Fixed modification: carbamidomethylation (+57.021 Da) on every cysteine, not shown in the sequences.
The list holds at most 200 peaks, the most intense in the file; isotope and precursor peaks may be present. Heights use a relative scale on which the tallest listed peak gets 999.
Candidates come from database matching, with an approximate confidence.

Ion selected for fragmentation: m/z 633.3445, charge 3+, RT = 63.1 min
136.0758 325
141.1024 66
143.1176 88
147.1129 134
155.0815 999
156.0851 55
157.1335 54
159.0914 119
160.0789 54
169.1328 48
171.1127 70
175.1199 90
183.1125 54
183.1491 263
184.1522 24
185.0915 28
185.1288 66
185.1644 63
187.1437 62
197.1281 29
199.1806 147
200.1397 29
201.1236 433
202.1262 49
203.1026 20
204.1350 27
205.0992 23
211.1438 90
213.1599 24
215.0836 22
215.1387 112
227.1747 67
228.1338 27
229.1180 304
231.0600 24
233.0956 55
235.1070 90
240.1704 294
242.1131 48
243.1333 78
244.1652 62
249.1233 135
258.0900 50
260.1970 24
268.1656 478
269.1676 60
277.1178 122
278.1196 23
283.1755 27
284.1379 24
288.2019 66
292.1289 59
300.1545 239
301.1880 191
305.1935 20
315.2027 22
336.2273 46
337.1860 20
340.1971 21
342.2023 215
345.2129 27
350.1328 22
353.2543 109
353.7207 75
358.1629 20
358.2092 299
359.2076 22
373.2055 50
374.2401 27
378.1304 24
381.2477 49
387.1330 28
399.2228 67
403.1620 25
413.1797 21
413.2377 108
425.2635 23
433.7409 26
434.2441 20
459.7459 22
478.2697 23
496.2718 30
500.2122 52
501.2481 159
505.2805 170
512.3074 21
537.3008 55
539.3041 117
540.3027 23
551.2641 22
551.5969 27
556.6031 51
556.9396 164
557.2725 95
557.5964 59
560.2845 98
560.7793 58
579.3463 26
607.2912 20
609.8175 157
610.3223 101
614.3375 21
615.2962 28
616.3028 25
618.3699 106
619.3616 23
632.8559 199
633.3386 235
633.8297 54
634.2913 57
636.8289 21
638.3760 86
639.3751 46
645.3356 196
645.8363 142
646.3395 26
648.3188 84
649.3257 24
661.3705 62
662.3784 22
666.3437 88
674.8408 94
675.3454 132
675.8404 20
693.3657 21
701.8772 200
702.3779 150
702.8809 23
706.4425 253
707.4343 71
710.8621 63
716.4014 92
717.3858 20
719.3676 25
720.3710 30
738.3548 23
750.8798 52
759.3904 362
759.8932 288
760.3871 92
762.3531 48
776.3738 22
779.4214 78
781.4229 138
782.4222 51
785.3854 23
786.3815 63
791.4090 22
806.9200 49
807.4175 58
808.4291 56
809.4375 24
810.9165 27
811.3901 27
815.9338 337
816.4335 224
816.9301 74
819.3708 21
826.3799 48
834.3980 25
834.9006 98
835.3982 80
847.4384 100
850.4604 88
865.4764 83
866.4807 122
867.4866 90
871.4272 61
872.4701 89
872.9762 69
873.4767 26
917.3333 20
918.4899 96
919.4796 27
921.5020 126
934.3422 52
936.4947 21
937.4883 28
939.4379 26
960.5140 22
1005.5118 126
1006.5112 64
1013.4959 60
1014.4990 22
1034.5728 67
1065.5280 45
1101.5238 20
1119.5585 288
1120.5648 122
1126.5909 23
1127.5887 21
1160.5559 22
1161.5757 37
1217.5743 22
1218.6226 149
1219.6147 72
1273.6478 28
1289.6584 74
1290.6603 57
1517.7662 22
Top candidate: GPIIDLAVNSHYLFGPGK, probability 0.99
Modified residues: none; Monoisotopic mass: 1897.0098 Da; Error: +1.0 ppm; Bonds covered: 17 of 17; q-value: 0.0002; Source protein: FXNA-like protease (PSYICH_LOCUS11390, A0A9P0GIS0); Location: 837-854; Taxon: Psylliodes chrysocephalus; Precursor neutral mass: 1897.012 Da; Order not shown by the fragments: none
Peak annotations:
147.1129	y1
204.1350	y2
301.1880	y3
358.2092	y4
505.2805	y5
618.3699	y6
781.4229	y7
918.4899	y8
459.7459	y8^2
1005.5118	y9
1119.5585	y10
560.2845	y10^2
1218.6226	y11
609.8175	y11^2
1289.6584	y12
645.3356	y12^2
701.8772	y13^2
1517.7662	y14
759.3904	y14^2
815.9338	y15^2
872.4701	y16^2
614.3375	y17^3
155.0815	b2
268.1656	b3
381.2477	b4
496.2718	b5
283.1755	y3-18
340.1971	y4-18
636.8289	y12-17^2
693.3657	y13-17^2
750.8798	y14-17^2
806.9200	y15-18^2
807.4175	y15-17^2
478.2697	b5-18
240.1704	a3
353.2543	a4
143.1176	AV-28 internal
157.1335	LA-28 internal
171.1127	AV internal
183.1491	PI-28 internal
185.1288	LA internal
199.1806	II-28 internal
201.1236	ID-28 internal
205.0992	FG internal
211.1438	PI internal
227.1747	II internal
229.1180	ID internal
300.1545	DLA internal
342.2023	IID internal
399.2228	DLAV internal
413.2377	IDLA internal
501.2481	SHYL internal
136.0758	immonium Y
156.0851	b2 M+1
184.1522	PI-28 internal M+1
202.1262	ID-28 internal M+1
269.1676	b3 M+1
610.3223	y11^2 M+1
645.8363	y12^2 M+1
646.3395	y12^2 M+2
702.3779	y13^2 M+1
702.8809	y13^2 M+2
759.8932	y14^2 M+1
782.4222	y7 M+1
816.4335	y15^2 M+1
816.9301	y15^2 M+2
872.9762	y16^2 M+1
873.4767	y16^2 M+2
1006.5112	y9 M+1
1120.5648	y10 M+1
1290.6603	y12 M+1

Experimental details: The origin of the sample is Psylliodes chrysocephalus. Proteins were digested with trypsin. Instrument = Q Exactive; fragmentation = HCD.